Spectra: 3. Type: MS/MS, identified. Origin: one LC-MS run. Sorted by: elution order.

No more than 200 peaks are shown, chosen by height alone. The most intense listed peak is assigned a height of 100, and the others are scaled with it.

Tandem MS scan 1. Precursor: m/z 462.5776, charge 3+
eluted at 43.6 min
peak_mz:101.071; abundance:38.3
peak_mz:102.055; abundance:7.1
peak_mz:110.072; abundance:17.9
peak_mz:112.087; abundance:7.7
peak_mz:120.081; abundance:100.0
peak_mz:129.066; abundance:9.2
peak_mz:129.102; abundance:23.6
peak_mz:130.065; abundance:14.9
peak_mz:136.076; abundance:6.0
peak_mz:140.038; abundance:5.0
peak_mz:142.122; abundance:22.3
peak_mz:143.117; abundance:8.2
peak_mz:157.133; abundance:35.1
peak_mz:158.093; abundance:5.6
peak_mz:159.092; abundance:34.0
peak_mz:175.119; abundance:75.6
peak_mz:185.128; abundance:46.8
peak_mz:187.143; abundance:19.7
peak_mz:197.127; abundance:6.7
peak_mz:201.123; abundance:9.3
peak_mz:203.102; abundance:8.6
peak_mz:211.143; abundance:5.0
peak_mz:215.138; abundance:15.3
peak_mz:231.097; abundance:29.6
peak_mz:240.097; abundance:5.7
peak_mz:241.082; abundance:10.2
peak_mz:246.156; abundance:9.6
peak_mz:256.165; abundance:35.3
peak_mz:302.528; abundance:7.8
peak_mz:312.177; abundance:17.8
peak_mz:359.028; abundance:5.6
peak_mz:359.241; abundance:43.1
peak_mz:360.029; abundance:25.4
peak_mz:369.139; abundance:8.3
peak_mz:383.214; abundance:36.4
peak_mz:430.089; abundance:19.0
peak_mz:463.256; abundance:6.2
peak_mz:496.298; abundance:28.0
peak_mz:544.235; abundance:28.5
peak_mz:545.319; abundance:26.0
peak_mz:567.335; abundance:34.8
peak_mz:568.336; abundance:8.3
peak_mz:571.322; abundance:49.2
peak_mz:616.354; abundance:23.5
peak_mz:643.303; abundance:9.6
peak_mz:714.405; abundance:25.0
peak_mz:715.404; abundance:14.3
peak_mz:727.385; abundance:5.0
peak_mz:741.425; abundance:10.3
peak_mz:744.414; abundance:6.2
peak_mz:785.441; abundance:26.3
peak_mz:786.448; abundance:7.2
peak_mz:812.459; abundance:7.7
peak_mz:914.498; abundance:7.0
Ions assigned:
120.081 → immonium F
175.119 → y1
101.071 → immonium Q
383.214 → y3
567.335 → y5
496.298 → y4
785.441 → y7
714.405 → y6
187.143 → a2
110.072 → immonium H
312.177 → y2
215.138 → b2
715.404 → y6 M+1
568.336 → y5 M+1
112.087 → immonium R-NH3
786.448 → y7 M+1
102.055 → immonium E
197.127 → b2-H2O
158.093 → y1-NH3
Potential peptides:
#1 LTEEQAFALAHR: 99%
Modified residues: none
Share of listed intensity explained: 45%
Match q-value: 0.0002
Neutral mass: 1384.711 Da
Likely co-fragmented peptide: LAAVPDALR (2+), giving b2 185.128, b3 256.165, y3 359.241, y5 571.322, y7 741.425, y8 812.459

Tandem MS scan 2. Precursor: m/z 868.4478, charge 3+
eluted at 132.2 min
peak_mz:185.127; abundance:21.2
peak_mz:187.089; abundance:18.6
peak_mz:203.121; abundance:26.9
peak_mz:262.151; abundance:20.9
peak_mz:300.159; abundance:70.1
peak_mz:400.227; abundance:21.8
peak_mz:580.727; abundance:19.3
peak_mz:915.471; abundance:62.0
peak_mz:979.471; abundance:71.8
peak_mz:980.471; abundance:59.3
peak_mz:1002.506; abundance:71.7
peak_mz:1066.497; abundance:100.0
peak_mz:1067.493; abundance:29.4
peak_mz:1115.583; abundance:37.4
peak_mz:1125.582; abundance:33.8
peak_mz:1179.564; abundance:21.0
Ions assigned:
1066.497 → y9
979.471 → y8
1002.506 → y9-CH4SO
300.159 → b3
915.471 → y8-CH4SO
980.471 → y8 M+1
1115.583 → y10-CH4SO
1125.582 → b11
1067.493 → y9 M+1
400.227 → y3
185.127 → internal AL
1179.564 → y10
Potential peptides:
#1 LDALQELGVDAIWLSPFM[+15.9949]TSPQR: 90%
Modified residues: oxidation on M18
Share of listed intensity explained: 87%
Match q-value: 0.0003
Neutral mass: 2602.322 Da

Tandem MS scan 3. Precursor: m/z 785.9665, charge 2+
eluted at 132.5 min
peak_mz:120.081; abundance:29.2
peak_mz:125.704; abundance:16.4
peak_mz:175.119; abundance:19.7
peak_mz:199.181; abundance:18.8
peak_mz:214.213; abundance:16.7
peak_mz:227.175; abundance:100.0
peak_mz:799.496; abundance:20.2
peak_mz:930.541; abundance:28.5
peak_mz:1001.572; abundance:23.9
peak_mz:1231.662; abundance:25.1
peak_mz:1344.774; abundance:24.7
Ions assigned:
227.175 → b2
930.541 → y8
1231.662 → y11
1344.774 → y12
1001.572 → y9
799.496 → y7
175.119 → y1
199.181 → a2
Potential peptides:
#1 ILIETAMALIDVIR: 90%
Modified residues: none
Share of listed intensity explained: 81%
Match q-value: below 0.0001
Neutral mass: 1569.918 Da

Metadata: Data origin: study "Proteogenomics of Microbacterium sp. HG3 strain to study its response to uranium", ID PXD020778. Species of origin: Microbacterium sp. Sample conditions: strain: HG3. Proteolytic enzyme: trypsin. Recorded on Q Exactive HF.